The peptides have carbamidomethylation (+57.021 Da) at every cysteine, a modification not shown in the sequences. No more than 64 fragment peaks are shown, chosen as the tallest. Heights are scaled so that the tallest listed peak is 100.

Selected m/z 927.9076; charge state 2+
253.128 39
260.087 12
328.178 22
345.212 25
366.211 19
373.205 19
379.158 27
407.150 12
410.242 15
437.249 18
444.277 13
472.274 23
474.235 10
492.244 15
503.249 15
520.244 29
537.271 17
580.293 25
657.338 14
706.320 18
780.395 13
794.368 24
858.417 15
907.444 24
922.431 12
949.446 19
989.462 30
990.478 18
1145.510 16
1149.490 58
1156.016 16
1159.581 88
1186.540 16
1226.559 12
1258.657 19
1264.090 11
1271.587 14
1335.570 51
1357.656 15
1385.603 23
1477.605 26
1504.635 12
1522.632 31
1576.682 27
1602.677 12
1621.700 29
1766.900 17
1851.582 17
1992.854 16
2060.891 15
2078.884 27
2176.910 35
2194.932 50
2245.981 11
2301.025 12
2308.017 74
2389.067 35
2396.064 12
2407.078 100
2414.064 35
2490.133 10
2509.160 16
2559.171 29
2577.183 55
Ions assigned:
mz,ion
537.27,y4
989.46,y8
1149.49,y9
1335.57,y10
260.09,b3
407.15,b4
520.24,b5
706.32,b6
492.24,a5
Best hit: SDGFLWCSTTYNFEK
Posterior probability: 0.90
Modified residues: only the fixed ones
Chemical formula: C84H115N19O27S
Calculated monoisotopic mass: 1853.7931 Da
Mass error: +4.1 ppm
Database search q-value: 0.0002
Protein match: 72 kDa type IV collagenase (MMP2, P08253)
Residues: 253-267
Organism: Homo sapiens
Observed mass: 1853.801 Da
Order not fixed by the main ion series: S1-G3, S8-Y11, N12-K15

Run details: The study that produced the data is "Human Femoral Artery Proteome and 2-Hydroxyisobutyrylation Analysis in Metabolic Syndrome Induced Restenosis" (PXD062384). The biological source of the sample is Homo sapiens. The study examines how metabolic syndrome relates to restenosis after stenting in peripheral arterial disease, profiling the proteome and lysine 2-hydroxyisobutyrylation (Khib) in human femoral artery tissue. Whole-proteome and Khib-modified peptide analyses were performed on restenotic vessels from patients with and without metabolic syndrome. The enzyme used for digestion was trypsin. Data acquired on timsTOF Pro. Where isotope peaks gave a fragment's charge, it was converted to its singly charged m/z.